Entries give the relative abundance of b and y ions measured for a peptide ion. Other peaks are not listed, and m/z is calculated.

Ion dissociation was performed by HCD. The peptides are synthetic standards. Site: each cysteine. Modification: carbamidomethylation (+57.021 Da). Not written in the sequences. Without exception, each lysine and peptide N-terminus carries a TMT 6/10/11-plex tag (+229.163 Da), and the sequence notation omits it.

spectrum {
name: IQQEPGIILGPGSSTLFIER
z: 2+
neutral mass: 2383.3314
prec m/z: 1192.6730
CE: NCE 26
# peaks
mass: 175.119 | y: 24 | ann: y1
mass: 304.162 | y: 5 | ann: y2
mass: 343.254 | y: 24 | ann: b1
mass: 417.246 | y: 6 | ann: y3
mass: 471.313 | y: 18 | ann: b2
mass: 564.314 | y: 5 | ann: y4
mass: 599.371 | y: 16 | ann: b3
mass: 728.414 | y: 100 | ann: b4
mass: 825.467 | y: 3 | ann: b5
mass: 828.970 | y: 3 | ann: y16²⁺
mass: 865.478 | y: 2 | ann: y7
mass: 882.488 | y: 3 | ann: b6
mass: 952.510 | y: 2 | ann: y8
mass: 995.572 | y: 18 | ann: b7
mass: 1021.549 | y: 5 | ann: y19²⁺
mass: 1106.584 | y: 10 | ann: y10
mass: 1108.656 | y: 16 | ann: b8
mass: 1163.605 | y: 28 | ann: y11
mass: 1221.740 | y: 21 | ann: b9
mass: 1276.690 | y: 13 | ann: y12
mass: 1278.762 | y: 7 | ann: b10
mass: 1389.774 | y: 10 | ann: y13
mass: 1656.932 | y: 16 | ann: y16
}

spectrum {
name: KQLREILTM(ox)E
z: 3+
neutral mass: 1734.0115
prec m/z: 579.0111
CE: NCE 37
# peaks
mass: 148.060 | y: 55 | ann: y1
mass: 294.218 | y: 17 | ann: b1²⁺
mass: 295.096 | y: 30 | ann: y2
mass: 358.247 | y: 9 | ann: b2²⁺
mass: 396.144 | y: 7 | ann: y3
mass: 414.789 | y: 9 | ann: b3²⁺
mass: 492.840 | y: 16 | ann: b4²⁺
mass: 557.361 | y: 92 | ann: b5²⁺
mass: 587.428 | y: 8 | ann: b1
mass: 613.903 | y: 91 | ann: b6²⁺
mass: 670.445 | y: 100 | ann: b7²⁺
mass: 720.969 | y: 86 | ann: b8²⁺
}

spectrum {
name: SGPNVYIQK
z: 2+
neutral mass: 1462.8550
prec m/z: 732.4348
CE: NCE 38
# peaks
mass: 317.202 | y: 84 | ann: b1
mass: 374.224 | y: 60 | ann: b2
mass: 376.276 | y: 99 | ann: y1
mass: 471.276 | y: 3 | ann: b3
mass: 504.334 | y: 100 | ann: y2
mass: 585.319 | y: 68 | ann: b4
mass: 617.418 | y: 64 | ann: y3
mass: 684.388 | y: 79 | ann: b5
mass: 780.482 | y: 66 | ann: y4
mass: 847.451 | y: 72 | ann: b6
mass: 879.550 | y: 14 | ann: y5
mass: 960.535 | y: 28 | ann: b7
mass: 993.593 | y: 5 | ann: y6
mass: 1088.594 | y: 15 | ann: b8
mass: 1090.646 | y: 13 | ann: y7
mass: 1147.667 | y: 18 | ann: y8
}

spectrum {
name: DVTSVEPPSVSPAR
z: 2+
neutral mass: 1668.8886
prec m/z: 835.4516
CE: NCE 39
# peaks
mass: 175.119 | y: 18 | ann: y1
mass: 343.209 | y: 10 | ann: y3
mass: 345.197 | y: 59 | ann: b1
mass: 405.727 | y: 1 | ann: y8²⁺
mass: 430.241 | y: 8 | ann: y4
mass: 444.266 | y: 25 | ann: b2
mass: 529.309 | y: 2 | ann: y5
mass: 545.313 | y: 17 | ann: b3
mass: 616.341 | y: 3 | ann: y6
mass: 632.345 | y: 32 | ann: b4
mass: 713.394 | y: 11 | ann: y7
mass: 731.414 | y: 22 | ann: b5
mass: 810.447 | y: 100 | ann: y8
mass: 860.456 | y: 52 | ann: b6
mass: 939.489 | y: 11 | ann: y9
mass: 957.509 | y: 3 | ann: b7
mass: 1038.558 | y: 5 | ann: y10
mass: 1125.590 | y: 9 | ann: y11
mass: 1141.594 | y: 1 | ann: b9
mass: 1226.638 | y: 13 | ann: y12
mass: 1240.662 | y: 2 | ann: b10
mass: 1325.706 | y: 13 | ann: y13
mass: 1327.694 | y: 1 | ann: b11
mass: 1495.784 | y: 2 | ann: b13
}

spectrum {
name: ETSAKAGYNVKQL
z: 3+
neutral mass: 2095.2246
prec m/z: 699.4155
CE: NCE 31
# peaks
mass: 359.213 | y: 59 | ann: b1
mass: 488.297 | y: 71 | ann: b5²⁺
mass: 523.816 | y: 76 | ann: b6²⁺
mass: 547.292 | y: 12 | ann: b3
mass: 552.327 | y: 35 | ann: b7²⁺
mass: 617.418 | y: 47 | ann: y3
mass: 633.858 | y: 76 | ann: b8²⁺
mass: 690.880 | y: 100 | ann: b9²⁺
mass: 716.487 | y: 35 | ann: y4
mass: 739.958 | y: 18 | ann: y9²⁺
mass: 740.414 | y: 71 | ann: b10²⁺
mass: 775.477 | y: 24 | ann: y10²⁺
mass: 818.993 | y: 29 | ann: y11²⁺
mass: 830.530 | y: 47 | ann: y5
mass: 869.517 | y: 94 | ann: y12²⁺
mass: 1050.615 | y: 29 | ann: y7
mass: 1121.652 | y: 29 | ann: y8
}